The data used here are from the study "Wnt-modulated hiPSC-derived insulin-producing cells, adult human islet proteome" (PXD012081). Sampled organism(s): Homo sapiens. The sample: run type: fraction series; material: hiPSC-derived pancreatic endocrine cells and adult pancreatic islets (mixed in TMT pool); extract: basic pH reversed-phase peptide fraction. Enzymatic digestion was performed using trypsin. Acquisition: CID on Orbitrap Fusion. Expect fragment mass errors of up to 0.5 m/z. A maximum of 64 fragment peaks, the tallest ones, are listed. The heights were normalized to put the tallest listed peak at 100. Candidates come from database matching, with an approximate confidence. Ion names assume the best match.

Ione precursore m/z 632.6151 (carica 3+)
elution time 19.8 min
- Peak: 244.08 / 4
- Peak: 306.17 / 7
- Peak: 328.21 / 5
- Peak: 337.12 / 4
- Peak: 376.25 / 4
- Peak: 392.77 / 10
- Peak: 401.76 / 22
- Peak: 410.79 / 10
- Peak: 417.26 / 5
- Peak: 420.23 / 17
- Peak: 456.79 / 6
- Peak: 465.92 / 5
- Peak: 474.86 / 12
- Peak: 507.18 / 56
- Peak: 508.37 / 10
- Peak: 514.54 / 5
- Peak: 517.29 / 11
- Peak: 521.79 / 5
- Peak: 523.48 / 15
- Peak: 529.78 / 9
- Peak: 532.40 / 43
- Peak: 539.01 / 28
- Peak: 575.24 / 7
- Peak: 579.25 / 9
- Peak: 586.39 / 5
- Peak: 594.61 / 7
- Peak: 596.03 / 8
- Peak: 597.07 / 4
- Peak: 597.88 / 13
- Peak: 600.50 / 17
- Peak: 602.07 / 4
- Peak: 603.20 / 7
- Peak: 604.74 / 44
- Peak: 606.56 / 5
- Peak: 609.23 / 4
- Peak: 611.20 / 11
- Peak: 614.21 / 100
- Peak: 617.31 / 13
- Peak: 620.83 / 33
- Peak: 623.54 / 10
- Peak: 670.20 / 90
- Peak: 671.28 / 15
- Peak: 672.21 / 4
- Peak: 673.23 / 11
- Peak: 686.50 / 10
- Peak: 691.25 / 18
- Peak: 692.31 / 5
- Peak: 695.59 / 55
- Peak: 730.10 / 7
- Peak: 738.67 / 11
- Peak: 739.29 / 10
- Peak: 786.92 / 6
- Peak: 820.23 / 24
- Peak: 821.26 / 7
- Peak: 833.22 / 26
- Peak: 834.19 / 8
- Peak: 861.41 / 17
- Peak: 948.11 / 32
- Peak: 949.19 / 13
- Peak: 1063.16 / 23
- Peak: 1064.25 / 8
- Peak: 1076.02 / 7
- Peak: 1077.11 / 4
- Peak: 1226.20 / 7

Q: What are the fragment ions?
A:
y2 306.17
y3 420.23
y4 507.18
y5 670.20
y6 833.22
y6^2 417.26
y8^2 539.01
y9^2 603.20
b3 517.29
b5 691.25
b6 820.23
b6^2 410.79
b8 1063.16
b8^2 532.40
b9^2 614.21
b10^2 695.59
b11^2 738.67
b13^2 861.41
y8-H2O^2 529.78
b5-H2O 673.23
b9-H2O^2 604.74
b12-H2O^2 786.92
b7^2 or y7^2 474.86
y7 or b7 948.11
y4+i 508.37
y5+i 671.28
b5+i 692.31
b6+i 821.26
y6+i 834.19
b8+i 1064.25

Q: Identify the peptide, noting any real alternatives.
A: (tmt)-ASESSEQDYYSNMR
Confidence in the match: very high, 99%
Competing matches: none in contention

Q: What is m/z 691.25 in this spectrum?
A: You are looking at b5 at m/z 691.25, which corresponds to the first 5 residues (ASESS), charge 1+.

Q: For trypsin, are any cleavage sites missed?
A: None were missed.

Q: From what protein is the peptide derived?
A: RNA-binding protein 45 (RBM45, Q8IUH3), residues 196 to 209.